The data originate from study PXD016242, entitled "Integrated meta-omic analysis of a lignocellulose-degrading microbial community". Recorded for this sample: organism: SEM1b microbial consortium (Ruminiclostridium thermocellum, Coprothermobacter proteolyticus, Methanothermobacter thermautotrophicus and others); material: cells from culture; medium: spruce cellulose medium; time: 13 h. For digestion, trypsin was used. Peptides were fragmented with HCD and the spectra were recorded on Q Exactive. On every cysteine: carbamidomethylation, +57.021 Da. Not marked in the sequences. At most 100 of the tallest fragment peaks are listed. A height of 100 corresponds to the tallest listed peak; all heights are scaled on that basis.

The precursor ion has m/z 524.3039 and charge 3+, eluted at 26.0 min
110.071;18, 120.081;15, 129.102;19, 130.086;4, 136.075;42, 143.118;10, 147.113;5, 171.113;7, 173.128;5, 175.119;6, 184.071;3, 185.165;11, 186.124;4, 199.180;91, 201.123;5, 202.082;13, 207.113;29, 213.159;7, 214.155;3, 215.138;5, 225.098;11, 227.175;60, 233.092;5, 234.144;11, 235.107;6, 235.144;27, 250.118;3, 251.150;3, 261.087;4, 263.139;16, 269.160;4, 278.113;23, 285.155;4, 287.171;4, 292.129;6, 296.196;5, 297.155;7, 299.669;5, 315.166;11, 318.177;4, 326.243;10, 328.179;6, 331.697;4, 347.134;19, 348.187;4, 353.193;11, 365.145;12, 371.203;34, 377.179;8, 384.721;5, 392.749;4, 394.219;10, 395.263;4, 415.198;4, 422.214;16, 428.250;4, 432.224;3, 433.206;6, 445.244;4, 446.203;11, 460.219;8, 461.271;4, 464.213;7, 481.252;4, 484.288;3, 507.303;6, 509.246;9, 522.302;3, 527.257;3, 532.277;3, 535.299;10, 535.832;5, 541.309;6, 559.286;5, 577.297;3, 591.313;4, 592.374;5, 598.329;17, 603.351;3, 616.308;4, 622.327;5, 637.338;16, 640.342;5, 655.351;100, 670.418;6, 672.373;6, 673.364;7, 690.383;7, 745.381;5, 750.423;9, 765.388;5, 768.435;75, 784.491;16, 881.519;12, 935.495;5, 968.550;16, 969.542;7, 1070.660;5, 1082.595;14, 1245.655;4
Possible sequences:
  LLVYNSILGGGLHSK: almost certain
Modified residues: none | Theoretical neutral mass: 1569.8879 Da | Intensity explained: 73% | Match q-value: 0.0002 | From protein: Peptidase M16 domain protein (Cthe_0986, A3DE39) | Residues: 283-297 | Species: Acetivibrio thermocellus
Fragment ions: 655.351 y7 | 199.180 a2 | 768.435 y8 | 227.175 b2 | 136.075 immonium Y | 371.203 y3 | 235.144 VY-CO internal | 278.113 YN internal | 129.102 y1-H2O | 347.134 YNS-H2O internal | 110.071 immonium H | 598.329 y6 | 263.139 VY internal | 968.550 y10 | 637.338 y7-H2O | 1082.595 y11 | 202.082 NS internal | 881.519 y9 | 365.145 YNS internal | 315.166 NSI internal | 185.165 LV-CO internal | 225.098 HS internal | 234.144 y2 | 353.193 y3-H2O | 326.243 b3 | 143.118 LG-CO internal | 750.423 y8-H2O | 377.179 VYN internal | 213.159 LV internal | 297.155 NSI-H2O internal | 171.113 LG internal | 690.383 b6 | 464.213 VYNS internal | 328.179 y7^2 | 541.309 y5 | 672.373 b6-H2O | 147.113 y1 | 173.128 SI-CO internal | 201.123 SI internal | 384.721 y8^2 | 299.669 y6^2 | 1245.655 y12 | 428.250 NSIL internal | 130.086 y1-NH3 | 285.155 LGGG internal | 251.150 LH internal | 250.118 YN-CO internal | 184.071 NS-H2O internal | 603.351 b5 | 484.288 y4